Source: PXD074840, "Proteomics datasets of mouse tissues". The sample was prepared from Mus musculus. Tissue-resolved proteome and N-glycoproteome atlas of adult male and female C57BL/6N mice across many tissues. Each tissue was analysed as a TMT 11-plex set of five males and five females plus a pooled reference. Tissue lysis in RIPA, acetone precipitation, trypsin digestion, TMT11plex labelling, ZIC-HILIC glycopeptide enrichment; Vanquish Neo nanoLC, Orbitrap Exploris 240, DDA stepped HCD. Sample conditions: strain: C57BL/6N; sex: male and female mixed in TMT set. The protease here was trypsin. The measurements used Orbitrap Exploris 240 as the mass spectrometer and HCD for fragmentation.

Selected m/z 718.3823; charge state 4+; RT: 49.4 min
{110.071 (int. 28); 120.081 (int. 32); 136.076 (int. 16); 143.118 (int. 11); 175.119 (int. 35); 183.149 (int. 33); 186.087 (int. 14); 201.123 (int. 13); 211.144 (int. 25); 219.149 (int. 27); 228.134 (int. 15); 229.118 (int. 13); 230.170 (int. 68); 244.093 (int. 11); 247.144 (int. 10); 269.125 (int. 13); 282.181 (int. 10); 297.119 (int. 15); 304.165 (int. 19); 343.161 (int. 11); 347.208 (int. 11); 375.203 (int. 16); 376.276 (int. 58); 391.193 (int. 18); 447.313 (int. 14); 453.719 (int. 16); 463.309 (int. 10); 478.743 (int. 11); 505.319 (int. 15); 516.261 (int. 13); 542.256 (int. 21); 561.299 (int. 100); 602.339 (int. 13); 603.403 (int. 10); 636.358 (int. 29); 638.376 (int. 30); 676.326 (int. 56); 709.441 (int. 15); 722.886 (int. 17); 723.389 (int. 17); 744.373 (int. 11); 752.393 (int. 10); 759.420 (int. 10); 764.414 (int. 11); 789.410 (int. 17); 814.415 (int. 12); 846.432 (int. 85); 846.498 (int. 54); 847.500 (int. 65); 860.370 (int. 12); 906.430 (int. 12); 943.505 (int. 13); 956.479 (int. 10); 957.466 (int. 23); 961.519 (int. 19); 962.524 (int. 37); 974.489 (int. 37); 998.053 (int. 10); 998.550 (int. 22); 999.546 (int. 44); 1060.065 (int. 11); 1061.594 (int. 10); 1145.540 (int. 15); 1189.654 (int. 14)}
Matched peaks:
  175.119 y1 +R
  304.165 y2 +E
  391.193 y3 +S
  561.299 y5 +GL
  676.326 y6 +D
  789.410 y7 +L
  846.432 y8 +G
  974.489 y9 +Q
  1060.065 y18(2+)
  229.118 b2 +LD
  542.256 b6
  752.393 b8 +PL
  956.479 y9-H2O
  957.466 y9-NH3
  478.743 y9-H2O(2+)
  201.123 a2
  186.087 internal GGA
  282.181 internal APL
  343.161 internal GLDG
  230.170 cleaved tag
Call: LDQGGAPLAGTNK(+229.16)ETTIQGLDGLSER
Conf.: 90%
Calculated mass: 2869.4984 Da
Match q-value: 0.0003
Measured neutral mass: 2869.500 Da